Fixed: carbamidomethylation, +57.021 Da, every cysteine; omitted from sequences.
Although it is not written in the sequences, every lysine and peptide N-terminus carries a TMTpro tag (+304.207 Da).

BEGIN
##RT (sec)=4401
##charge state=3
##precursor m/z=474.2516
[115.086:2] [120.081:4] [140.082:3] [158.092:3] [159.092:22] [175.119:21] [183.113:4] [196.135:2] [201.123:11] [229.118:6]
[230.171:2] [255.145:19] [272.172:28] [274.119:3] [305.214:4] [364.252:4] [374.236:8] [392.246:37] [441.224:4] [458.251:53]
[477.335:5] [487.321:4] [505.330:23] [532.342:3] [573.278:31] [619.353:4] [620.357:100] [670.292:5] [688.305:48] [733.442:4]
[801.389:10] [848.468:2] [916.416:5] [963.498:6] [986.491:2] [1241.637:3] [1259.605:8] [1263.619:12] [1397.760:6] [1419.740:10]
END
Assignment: SLDLDDWPR
Certainty: almost certain
Other possibilities: none
Precursor mass error: +0.8 ppm
Share of listed intensity explained: 86%
Backbone bonds with an ion: 8 of 8
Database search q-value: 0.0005
Source protein: Arf-GAP with GTPase, ANK repeat and PH domain-containing protein 2 (Agap2, Q8CGU4)
Taxon: Rattus norvegicus
Neutral mass: 1419.733 Da
Residues the ladder does not order: none
Ion assignments: y1-NH3 (158.092); imm W (159.092); y1 (175.119); internal LD-CO (201.123); internal LD (229.118); y2-NH3 (255.145); y2 (272.172); whole tag (305.214); a1 (364.252); b1 (392.246); y3-NH3 (441.224); y3 (458.251); a2 (477.335); b2-H2O (487.321); b2 (505.330); y4 (573.278); b3 (620.357); y5-H2O (670.292); y5 (688.305); b4 (733.442); y6 (801.389); b5 (848.468); y7 (916.416); b6 (963.498)

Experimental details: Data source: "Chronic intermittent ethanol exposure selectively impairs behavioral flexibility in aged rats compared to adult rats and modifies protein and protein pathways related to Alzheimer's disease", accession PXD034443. The sample was obtained from Rattus norvegicus. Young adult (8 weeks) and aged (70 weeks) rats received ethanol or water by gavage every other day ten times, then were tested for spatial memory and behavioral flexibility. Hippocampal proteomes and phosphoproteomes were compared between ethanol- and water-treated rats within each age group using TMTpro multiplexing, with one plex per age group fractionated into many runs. Recorded for this sample: material: hippocampus; time: aged (70 weeks old at start); tmt mix: ethanol gavage and water gavage rats; fraction: 19. The proteins were cleaved with trypsin. MS instrument: Q Exactive HF.